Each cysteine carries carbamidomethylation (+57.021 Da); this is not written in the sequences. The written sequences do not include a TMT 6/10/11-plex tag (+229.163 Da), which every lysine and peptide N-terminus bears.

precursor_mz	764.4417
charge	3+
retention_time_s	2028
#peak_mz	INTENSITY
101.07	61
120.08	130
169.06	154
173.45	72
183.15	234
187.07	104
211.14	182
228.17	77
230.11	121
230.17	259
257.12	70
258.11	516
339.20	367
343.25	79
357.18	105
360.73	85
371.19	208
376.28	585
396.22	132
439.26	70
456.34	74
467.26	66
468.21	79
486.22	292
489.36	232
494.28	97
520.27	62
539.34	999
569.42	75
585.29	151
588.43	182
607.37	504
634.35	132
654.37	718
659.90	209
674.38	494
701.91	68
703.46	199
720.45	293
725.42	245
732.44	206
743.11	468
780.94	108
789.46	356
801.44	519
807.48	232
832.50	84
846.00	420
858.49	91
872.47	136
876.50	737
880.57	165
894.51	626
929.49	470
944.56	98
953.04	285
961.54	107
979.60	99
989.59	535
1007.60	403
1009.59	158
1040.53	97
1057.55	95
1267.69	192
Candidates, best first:
1. LIILM(+15.99)DPFEEALKER (prob. 0.55)
2. LAFDITYTLEYSRLK (prob. 0.15)
Fragment annotation, assuming the first: y9^2+ = 674.38, precursor-CH4SO^3+ = 743.11, cleaved tag = 230.17, b6-CH4SO = 880.57, Imm-F = 120.08, b1 = 343.25, b3 = 569.42, b2 = 456.34

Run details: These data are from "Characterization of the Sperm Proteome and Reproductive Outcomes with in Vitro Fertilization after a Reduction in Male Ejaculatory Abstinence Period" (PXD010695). Sample origin: Homo sapiens. Recorded for this sample: material: sperm from semen; clinical group: normal. Proteins were cut into peptides with trypsin. Instrument and fragmentation method: Orbitrap Fusion, HCD.